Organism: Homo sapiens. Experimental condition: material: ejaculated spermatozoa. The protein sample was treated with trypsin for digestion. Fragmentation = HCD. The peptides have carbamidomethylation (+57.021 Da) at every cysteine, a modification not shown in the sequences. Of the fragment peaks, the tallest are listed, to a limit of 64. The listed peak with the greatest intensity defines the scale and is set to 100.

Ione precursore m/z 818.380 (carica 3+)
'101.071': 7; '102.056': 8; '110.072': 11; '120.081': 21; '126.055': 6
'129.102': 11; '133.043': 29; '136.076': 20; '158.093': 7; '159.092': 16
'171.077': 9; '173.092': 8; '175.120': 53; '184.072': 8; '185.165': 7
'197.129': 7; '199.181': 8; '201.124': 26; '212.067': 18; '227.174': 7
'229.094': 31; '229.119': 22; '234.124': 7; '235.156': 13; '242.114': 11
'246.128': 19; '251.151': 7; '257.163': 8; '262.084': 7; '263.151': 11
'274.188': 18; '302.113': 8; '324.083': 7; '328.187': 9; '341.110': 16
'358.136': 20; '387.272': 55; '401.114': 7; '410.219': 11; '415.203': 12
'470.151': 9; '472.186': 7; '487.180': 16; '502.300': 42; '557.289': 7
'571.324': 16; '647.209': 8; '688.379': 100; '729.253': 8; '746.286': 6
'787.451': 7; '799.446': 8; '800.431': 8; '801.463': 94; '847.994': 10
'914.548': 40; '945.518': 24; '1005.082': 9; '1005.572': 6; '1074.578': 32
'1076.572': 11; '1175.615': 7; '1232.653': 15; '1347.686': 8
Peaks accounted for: 175.120 y(1), 274.188 y(2), 387.272 y(3), 502.300 y(4), 688.379 y(5), 801.463 y(6), 914.548 y(7), 1074.578 y(8), 1175.615 y(9), 1232.653 y(10), 1347.686 y(11), 229.094 b(2), 358.136 b(3), 487.180 b(4), 647.209 b(5), 746.286 b(6), 158.093 y(1)-17, 257.163 y(2)-17, 212.067 b(2)-17, 341.110 b(3)-17, 470.151 b(4)-17, 729.253 b(6)-17, 173.092 internal TA, 199.181 internal II-28, 201.124 internal VT, 227.174 internal II, 229.119 internal DL, 302.113 internal WD, 328.187 internal DLV, 102.056 imm. E, 133.043 imm. C(cam), 159.092 imm. W
Best hit: NNEECVTASTDGTCIIWDLVR
How sure: very likely
Elemental formula: C101H161N29O38S2 | Monoisotopic mass: 2452.0999 Da | Bonds covered: 16 of 20 | From protein: Cilia- and flagella-associated protein 52 (CFAP52, Q8N1V2) | Organism: Homo sapiens | Order taken from the database: T7-T10